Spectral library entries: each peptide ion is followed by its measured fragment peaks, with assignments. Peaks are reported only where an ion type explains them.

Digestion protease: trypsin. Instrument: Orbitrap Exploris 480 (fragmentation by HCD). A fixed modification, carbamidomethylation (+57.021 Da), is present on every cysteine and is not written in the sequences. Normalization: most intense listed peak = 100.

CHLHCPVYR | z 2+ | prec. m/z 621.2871
mass=133.044;height=2 [a1]
mass=136.076;height=4 [imm Y]
mass=158.093;height=2 [y1-17]
mass=175.119;height=19 [y1]
mass=197.128;height=2 [internal PV]
mass=223.154;height=5 [internal HL-28]
mass=251.150;height=11 [internal HL]
mass=270.102;height=14 [a2]
mass=280.087;height=4 [b2-18]
mass=298.097;height=100 [b2]
mass=321.156;height=5 [y2-17]
mass=338.183;height=4 [y2]
mass=354.639;height=2 [b5^2]
mass=357.160;height=2 [internal CPV]
mass=383.188;height=2 [a3]
mass=393.172;height=5 [b3-18]
mass=394.156;height=2 [b6-18^2]
mass=403.166;height=2 [b6^2]
mass=411.181;height=42 [b3]
mass=416.202;height=13 [y6^2]
mass=472.745;height=4 [y7^2]
mass=517.278;height=4 [y4-17]
mass=520.242;height=5 [a4]
mass=530.231;height=2 [b4-18]
mass=534.304;height=29 [y4]
mass=541.269;height=13 [y8^2]
mass=548.240;height=8 [b4]
mass=612.278;height=8 [p-18^2]
mass=612.772;height=20 [p-17^2]
mass=677.315;height=4 [y5-17]
mass=694.333;height=43 [y5]
mass=708.275;height=5 [b5]
mass=814.368;height=4 [y6-17]
mass=831.393;height=92 [y6]
mass=927.444;height=2 [y7-17]
mass=944.477;height=62 [y7]
mass=1067.452;height=3 [b8]
Probability correct: 0.99

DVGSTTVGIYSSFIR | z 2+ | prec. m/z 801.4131
mass=120.081;height=26 [imm F]
mass=136.076;height=11 [imm Y]
mass=173.128;height=5 [internal TV-28]
mass=175.119;height=19 [y1]
mass=183.114;height=4 [internal TV-18]
mass=187.108;height=46 [a2]
mass=201.123;height=7 [internal TV]
mass=215.103;height=24 [b2]
mass=240.134;height=4 [internal TVG-18]
mass=254.115;height=4 [b3-18]
mass=258.145;height=7 [internal TVG]
mass=272.124;height=17 [b3]
mass=442.194;height=14 [b5-18]
mass=522.308;height=5 [y4]
mass=543.241;height=8 [b6-18]
mass=609.339;height=12 [y5]
mass=772.399;height=38 [y6]
mass=885.484;height=12 [y7]
mass=942.505;height=100 [y8]
mass=1041.573;height=31 [y9]
mass=1142.623;height=28 [y10]
mass=1243.668;height=19 [y11]
mass=1330.706;height=5 [y12]
mass=1387.723;height=14 [y13]
Probability correct: 0.99